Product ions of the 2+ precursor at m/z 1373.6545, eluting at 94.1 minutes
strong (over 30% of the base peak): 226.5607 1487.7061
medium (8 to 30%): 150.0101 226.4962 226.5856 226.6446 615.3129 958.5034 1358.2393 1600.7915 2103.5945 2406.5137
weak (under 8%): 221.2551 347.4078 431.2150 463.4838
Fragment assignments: 615.3129 -> y5+, 958.5034 -> y8+, 1487.7061 -> y13+, 1600.7915 -> y14+, 431.2150 -> b4+
Peptide call: STLESGDEVEVIPSETDPFVGYTFK
Chance of being right: 0.60
Neutral mass: 2745.294 Da

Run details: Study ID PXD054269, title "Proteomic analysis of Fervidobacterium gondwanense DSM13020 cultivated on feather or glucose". The material is from Fervidobacterium gondwanense DSM 13020. The sample: strain: DSM 13020; genome: CP126501. The protein sample was treated with trypsin for digestion. Instrument for these spectra: Orbitrap Exploris 480.